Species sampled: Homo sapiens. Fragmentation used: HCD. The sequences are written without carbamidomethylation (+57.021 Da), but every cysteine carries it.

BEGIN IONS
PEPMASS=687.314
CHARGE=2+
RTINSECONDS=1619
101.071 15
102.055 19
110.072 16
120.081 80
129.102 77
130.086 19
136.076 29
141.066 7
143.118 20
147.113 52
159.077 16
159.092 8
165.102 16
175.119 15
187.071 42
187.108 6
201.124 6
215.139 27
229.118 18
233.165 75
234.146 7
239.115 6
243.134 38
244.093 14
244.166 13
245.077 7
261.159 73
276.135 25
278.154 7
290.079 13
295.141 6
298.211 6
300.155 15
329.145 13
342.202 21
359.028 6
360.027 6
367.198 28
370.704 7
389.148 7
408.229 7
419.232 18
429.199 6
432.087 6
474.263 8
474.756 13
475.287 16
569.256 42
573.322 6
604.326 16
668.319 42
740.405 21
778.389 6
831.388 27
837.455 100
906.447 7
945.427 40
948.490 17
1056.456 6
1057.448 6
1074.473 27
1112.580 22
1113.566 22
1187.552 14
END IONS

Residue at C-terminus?
Lysine (K).

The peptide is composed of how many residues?
Peptide length = 12 residues.

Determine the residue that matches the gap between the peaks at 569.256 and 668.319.
The distance between the peaks is 99.063, which fits the residue mass of valine (V), 99.068.

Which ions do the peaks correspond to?
m/z 147.113: y1+
m/z 367.198: y3+
m/z 569.256: y5+
m/z 668.319: y6+
m/z 831.388: y7+
m/z 945.427: y8+
m/z 1074.473: y9+
m/z 1187.552: y10+
m/z 187.071: b2+
m/z 300.155: b3+
m/z 429.199: b4+
m/z 129.102: y1-H2O+
m/z 130.086: y1-NH3+
m/z 1056.456: y9-H2O+
m/z 1057.448: y9-NH3+
m/z 159.077: a2+
m/z 102.055: imm(E)
m/z 136.076: imm(Y)

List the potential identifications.
GELENYVSDGYK
How sure: very strong, 99%
Other contenders: none found
Probable second peptide in the scan: LFFQPHQAGLSK/2 at m/z 686.87, with y2+ 234.146, b2+ 261.159, b3+ 408.229, y5+ 475.287, y7+ 740.405, y8+ 837.455, y10+ 1112.580